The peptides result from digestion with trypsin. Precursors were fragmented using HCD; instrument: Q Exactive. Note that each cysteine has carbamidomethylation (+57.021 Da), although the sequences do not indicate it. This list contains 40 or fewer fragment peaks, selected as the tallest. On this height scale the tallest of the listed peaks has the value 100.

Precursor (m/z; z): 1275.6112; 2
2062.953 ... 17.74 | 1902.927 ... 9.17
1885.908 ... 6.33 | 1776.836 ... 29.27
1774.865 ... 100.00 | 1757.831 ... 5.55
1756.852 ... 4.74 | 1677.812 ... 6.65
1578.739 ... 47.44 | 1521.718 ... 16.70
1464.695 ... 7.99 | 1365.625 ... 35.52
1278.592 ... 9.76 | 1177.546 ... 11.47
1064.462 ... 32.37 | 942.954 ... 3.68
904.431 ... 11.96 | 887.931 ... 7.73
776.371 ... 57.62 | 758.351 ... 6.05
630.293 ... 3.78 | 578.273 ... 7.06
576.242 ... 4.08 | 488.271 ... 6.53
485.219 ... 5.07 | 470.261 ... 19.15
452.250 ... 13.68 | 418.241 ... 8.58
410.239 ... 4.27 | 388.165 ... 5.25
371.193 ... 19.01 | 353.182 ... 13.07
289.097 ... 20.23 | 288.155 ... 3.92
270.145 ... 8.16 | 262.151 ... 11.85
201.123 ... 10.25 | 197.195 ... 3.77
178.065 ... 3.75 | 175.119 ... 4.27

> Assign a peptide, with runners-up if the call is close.
SISTVCQPVGGVSTICQPTCGVSR, probability 0.99

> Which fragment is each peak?
1578.74 y15; 1365.63 y12; 1064.46 y9; 289.10 int. CQ; 470.26 b5-H2O; 371.19 b4-H2O; 2062.95 y19; 1521.72 y14; 904.43 y8; 262.15 y2; 1177.55 y10; 201.12 b2; 1278.59 y11; 1902.93 y18; 418.24 y4; 270.15 b3-H2O; 1464.70 y13; 887.93 y17++; 578.27 y5; 1677.81 y16; 488.27 b5; 758.35 b7-H2O; 1757.83 b17-NH3; 388.17 int. VCQ; 485.22 int. VCQP; 1756.85 b17-H2O; 175.12 y1; 410.24 int. PVGGV; 288.16 b3; 630.29 b6-H2O; 942.95 y18-H2O++

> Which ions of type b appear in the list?
b2, b3 and b5.